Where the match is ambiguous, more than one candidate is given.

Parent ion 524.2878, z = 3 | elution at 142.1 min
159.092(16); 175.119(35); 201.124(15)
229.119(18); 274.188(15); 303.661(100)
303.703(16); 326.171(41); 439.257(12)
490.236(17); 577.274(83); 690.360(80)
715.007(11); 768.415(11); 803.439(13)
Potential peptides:
1. VETPLDLLLSWER (secure, 99%)
Precursor error: +0.8 ppm
Intensity explained: 71%
Species: Streptococcus mutans
Peak identities:
- y1, 175.119
- y3, 490.236
- y4, 577.274
- y5, 690.360
- y6, 803.439
- b2, 229.119
- b7, 768.415
- a2, 201.124
- internal PLD, 326.171
- internal PLDL, 439.257
- imm W, 159.092

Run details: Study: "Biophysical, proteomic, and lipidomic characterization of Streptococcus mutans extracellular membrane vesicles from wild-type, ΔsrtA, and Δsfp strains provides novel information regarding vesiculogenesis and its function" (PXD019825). The sample under study is from Streptococcus mutans serotype C. Experimental condition: material: cytoplasmic membrane; medium: Terleckyj defined medium; genotype: wild type. The digesting enzyme was trypsin. Data were collected on Q Exactive HF.